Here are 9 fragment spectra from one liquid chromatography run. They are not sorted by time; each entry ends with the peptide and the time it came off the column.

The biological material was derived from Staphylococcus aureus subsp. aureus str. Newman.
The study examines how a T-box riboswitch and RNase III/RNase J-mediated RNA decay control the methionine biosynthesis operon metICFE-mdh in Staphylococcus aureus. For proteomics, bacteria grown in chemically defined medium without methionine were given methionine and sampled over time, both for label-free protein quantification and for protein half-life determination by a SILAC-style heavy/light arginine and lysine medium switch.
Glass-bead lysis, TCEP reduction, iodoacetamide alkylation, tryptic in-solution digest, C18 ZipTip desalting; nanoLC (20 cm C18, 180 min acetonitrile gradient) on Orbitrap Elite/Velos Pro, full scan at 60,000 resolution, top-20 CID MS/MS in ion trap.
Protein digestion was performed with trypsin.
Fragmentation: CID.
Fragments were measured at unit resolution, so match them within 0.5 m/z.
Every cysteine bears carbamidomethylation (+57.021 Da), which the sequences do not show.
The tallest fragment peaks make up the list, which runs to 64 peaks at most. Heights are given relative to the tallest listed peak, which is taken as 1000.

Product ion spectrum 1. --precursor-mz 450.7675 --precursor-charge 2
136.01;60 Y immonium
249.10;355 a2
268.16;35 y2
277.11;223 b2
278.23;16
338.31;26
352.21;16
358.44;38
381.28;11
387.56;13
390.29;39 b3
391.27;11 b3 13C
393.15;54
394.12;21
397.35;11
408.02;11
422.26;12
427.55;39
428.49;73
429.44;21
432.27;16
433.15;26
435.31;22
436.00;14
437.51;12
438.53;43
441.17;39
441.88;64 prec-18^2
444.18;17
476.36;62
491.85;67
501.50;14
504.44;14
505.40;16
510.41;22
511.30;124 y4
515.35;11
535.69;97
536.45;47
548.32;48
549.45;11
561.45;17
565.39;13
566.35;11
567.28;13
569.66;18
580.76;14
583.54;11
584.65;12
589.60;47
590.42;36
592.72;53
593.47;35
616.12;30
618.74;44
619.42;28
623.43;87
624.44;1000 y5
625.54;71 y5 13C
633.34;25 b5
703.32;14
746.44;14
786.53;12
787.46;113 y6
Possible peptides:
  LYINEIK(+8) - 99%
Retention time: 58.1 min

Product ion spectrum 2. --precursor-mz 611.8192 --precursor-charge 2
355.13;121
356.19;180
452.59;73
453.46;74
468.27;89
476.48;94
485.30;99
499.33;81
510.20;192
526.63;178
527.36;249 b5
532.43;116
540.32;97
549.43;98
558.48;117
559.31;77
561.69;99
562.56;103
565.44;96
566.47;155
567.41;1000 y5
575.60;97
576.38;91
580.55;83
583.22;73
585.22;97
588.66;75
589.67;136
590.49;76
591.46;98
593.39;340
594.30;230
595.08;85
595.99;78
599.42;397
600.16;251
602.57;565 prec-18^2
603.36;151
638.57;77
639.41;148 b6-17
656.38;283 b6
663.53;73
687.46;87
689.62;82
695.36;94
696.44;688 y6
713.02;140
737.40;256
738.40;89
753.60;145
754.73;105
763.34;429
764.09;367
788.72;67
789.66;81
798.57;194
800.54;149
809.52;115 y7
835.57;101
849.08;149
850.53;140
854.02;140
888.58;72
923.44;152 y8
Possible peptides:
  AVENLEPVEGR(+10) - 99%
Retention time: 51.2 min

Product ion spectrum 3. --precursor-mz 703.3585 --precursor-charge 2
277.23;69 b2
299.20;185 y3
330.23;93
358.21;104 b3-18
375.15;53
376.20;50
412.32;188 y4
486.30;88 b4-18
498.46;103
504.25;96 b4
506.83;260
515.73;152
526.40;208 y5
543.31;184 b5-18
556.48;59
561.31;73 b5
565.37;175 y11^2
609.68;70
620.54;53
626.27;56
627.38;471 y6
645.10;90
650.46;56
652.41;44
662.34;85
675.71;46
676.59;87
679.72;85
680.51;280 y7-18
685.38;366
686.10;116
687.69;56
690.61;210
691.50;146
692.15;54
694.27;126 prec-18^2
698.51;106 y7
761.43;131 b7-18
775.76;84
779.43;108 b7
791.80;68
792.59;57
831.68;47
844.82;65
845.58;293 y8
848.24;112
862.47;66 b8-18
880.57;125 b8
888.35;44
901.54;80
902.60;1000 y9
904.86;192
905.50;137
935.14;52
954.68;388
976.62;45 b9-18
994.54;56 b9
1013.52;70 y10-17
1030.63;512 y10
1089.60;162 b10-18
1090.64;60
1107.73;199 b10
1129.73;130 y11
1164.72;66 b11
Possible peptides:
  EFVQGFATNIGGR(+10) - 99%
Retention time: 87.1 min

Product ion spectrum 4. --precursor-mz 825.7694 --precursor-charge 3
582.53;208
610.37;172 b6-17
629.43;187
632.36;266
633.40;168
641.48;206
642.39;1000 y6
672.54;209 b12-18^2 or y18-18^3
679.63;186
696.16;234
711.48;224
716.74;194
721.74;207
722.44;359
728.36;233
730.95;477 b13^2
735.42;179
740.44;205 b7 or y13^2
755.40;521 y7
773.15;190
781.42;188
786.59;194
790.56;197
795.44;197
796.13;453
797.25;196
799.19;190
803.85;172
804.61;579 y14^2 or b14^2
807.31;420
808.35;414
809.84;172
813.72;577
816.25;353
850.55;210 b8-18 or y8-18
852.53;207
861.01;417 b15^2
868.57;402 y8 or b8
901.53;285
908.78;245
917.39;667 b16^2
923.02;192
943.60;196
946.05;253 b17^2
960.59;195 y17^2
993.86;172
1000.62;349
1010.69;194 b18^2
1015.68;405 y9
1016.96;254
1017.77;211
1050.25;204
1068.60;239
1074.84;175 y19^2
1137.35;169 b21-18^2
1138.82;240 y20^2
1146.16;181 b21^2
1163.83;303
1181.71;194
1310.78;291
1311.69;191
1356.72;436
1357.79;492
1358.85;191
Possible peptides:
  QAQDLALQQNK(+8)DVFILGEDVGR(+10) - 99%
Retention time: 102.3 min

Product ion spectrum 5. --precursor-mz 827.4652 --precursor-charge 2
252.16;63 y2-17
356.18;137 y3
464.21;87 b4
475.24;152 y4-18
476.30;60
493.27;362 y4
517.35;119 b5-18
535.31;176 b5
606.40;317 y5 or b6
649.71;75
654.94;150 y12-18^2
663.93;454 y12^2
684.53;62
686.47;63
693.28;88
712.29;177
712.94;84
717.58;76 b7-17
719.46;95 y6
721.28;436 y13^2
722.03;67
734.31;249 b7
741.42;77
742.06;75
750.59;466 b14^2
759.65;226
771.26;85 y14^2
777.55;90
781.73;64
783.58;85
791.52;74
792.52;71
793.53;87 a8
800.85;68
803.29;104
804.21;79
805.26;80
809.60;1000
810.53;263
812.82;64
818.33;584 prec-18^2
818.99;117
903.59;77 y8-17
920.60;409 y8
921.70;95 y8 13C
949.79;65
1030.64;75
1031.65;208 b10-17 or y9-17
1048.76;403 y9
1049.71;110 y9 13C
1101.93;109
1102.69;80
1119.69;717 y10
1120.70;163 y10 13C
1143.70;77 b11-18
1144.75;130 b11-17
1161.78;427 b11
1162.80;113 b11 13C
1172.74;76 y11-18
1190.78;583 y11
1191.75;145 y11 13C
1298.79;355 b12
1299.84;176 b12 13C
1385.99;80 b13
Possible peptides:
  LVDK(+8)AAQSNLIHSNK(+8) - 99%
Retention time: 31.6 min

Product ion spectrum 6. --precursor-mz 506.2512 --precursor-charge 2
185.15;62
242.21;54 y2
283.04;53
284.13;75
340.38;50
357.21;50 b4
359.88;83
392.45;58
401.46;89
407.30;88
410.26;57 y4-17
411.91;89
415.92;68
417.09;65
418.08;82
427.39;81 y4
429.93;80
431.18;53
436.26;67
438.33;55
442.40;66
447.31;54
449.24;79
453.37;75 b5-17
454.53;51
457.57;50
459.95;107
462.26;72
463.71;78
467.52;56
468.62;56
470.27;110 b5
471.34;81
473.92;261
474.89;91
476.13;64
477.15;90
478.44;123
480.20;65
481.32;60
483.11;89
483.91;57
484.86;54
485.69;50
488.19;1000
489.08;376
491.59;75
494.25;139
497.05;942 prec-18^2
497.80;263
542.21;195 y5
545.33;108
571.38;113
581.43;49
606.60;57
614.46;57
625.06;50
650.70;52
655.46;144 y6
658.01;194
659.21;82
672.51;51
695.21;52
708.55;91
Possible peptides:
  GGNQLDGQSK(+8) - 99%
Retention time: 17.0 min

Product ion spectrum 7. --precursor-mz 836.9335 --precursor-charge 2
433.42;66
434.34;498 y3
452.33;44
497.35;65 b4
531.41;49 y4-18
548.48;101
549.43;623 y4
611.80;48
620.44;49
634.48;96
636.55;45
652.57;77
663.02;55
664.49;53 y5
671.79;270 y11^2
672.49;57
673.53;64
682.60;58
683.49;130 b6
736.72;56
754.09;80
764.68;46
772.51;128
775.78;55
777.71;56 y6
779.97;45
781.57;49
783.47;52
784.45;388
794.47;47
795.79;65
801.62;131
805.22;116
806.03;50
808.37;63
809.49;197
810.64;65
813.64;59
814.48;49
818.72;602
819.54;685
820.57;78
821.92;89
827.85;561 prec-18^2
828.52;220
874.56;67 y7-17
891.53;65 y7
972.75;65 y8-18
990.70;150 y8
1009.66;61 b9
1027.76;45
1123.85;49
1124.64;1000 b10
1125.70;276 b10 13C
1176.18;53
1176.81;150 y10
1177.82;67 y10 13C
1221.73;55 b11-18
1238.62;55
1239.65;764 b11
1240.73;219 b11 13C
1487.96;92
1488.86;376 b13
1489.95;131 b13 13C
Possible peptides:
  SNER(+10)GEVNIDDLK(+8)R(+10) - 99%
Retention time: 45.8 min

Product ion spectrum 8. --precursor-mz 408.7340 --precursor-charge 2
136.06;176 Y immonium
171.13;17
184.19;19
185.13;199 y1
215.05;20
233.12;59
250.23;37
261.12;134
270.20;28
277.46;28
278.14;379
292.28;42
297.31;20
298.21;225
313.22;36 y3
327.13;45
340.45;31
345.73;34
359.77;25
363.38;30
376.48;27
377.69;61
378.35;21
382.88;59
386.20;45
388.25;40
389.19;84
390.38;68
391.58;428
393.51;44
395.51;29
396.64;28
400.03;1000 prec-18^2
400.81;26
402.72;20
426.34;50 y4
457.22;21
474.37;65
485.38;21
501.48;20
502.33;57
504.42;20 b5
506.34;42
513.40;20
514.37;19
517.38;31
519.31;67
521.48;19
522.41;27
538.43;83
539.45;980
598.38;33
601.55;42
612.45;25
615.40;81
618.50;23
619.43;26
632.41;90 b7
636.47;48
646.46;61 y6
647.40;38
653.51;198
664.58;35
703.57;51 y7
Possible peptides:
  IGGYIAGR(+10) - 90%
Retention time: 38.2 min

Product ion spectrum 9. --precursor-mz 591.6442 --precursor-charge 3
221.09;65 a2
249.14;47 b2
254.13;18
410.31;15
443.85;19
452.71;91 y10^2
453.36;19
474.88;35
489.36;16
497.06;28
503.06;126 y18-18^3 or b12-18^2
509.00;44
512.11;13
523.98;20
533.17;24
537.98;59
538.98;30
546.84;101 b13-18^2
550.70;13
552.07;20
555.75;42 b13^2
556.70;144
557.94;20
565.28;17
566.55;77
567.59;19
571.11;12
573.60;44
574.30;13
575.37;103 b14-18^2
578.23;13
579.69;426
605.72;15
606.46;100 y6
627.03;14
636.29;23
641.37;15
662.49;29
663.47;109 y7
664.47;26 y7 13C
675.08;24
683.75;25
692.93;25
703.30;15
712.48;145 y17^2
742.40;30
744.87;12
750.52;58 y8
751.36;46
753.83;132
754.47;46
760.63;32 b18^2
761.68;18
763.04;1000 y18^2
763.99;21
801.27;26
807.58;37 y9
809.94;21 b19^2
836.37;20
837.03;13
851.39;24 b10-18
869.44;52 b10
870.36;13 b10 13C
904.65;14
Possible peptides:
  TFTGPHGGGGPGSGPVGVVK(+8) - 99%
Retention time: 45.6 min